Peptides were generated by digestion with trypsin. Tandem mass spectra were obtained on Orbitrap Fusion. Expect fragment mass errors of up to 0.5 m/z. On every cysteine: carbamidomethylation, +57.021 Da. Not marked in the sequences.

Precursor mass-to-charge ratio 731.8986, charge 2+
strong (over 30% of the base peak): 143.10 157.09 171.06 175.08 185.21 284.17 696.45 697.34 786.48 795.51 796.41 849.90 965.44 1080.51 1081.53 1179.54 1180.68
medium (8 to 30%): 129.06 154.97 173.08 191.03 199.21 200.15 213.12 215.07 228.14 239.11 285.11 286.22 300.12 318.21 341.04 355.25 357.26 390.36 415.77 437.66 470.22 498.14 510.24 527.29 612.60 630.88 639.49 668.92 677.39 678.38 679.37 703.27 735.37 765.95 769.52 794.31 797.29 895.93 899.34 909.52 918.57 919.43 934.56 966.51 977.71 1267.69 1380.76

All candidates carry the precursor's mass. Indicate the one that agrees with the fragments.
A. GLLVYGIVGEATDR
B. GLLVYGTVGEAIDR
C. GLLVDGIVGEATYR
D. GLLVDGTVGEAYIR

Candidate C, GLLVDGIVGEATYR. The counts of b and y ions that match are 6 for A, 6 for B, 12 for C and 8 for D.

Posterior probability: 0.99
Peak annotations: 143.10 (a2), 157.09 (y1-18), 171.06 (b2), 175.08 (y1), 284.17 (b3), 355.25 (a4), 470.22 (a5), 498.14 (b5), 510.24 (y4), 527.29 (a6), 679.37 (y6-17), 696.45 (y6), 703.27 (y13(2+)), 795.51 (y7), 965.44 (y9), 966.51 (y9+i), 1080.51 (y10), 1179.54 (y11)